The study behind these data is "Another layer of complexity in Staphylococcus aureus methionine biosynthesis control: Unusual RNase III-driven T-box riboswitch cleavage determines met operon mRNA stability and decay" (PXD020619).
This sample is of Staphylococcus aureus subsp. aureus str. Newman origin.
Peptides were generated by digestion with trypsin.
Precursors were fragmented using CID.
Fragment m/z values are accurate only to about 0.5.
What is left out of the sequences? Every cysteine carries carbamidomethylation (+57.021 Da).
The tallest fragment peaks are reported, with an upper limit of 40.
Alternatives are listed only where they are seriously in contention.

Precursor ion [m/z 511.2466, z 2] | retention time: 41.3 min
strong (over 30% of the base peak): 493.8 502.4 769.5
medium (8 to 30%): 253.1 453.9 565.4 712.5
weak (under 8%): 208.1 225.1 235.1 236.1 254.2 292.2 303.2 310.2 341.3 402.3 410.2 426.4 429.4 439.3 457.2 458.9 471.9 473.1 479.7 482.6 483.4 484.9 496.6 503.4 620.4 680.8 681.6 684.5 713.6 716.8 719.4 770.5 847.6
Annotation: 303.2 y2 +QR, 402.3 y3 +V, 565.4 y4 +Y, 712.5 y5 +F, 769.5 y6 +G, 453.9 y7(2+) +H, 253.1 b2 +DH, 310.2 b3 +G, 457.2 b4 +F, 719.4 b6 +YV, 235.1 b2-H2O, 236.1 b2-NH3, 292.2 b3-H2O, 439.3 b4-H2O, 225.1 a2, 502.4 precursor-H2O(2+), 713.6 y5+i, 770.5 y6+i
Sequences that fit:
  DHGFYVQR (prob. 0.99)
PTMs: none | Calculated monoisotopic mass: 1020.4777 Da | Precursor error: +0.9 ppm | Intensity explained: 67% | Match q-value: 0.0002 | Source protein: Uncharacterized protein (NWMN_0347, A0A0H3K6W6) | Location: 48-55 | Species: Staphylococcus aureus | Neutral mass: 1020.479 Da | Residues whose order the peaks leave open: Q7-R8